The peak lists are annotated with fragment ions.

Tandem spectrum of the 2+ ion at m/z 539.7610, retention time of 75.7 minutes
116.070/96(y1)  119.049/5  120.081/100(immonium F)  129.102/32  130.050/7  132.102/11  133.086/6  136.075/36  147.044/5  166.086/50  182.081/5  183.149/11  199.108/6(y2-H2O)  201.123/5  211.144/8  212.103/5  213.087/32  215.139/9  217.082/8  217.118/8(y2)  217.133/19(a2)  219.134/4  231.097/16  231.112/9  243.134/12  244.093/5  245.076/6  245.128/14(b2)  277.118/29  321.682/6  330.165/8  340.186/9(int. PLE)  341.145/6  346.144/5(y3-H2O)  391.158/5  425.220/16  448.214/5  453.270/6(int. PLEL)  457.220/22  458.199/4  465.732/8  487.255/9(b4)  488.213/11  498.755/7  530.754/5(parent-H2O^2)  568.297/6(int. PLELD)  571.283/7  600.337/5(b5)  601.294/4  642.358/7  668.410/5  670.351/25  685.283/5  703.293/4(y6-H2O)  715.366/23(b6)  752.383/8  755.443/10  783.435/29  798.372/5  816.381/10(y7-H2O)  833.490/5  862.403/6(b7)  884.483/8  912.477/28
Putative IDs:
  FPLELDM[Oxidation]TP 0.95
Mods: oxidation on M7
Formula: C49H75N9O16S
Calculated mass: 1077.5052 Da
Explained intensity: 37%
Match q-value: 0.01
Order taken from the database: F1-P2, L3-E4

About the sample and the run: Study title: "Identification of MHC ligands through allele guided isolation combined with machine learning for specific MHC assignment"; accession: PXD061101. Derived from Homo sapiens. Conditions of this sample: strain: LP-1; material: cell line MHC class I immunopeptides; extract: 35% acetonitrile C18 elution. Proteolytic digestion was not part of the sample preparation. Fragmentation was carried out by HCD, with Q Exactive as the instrument.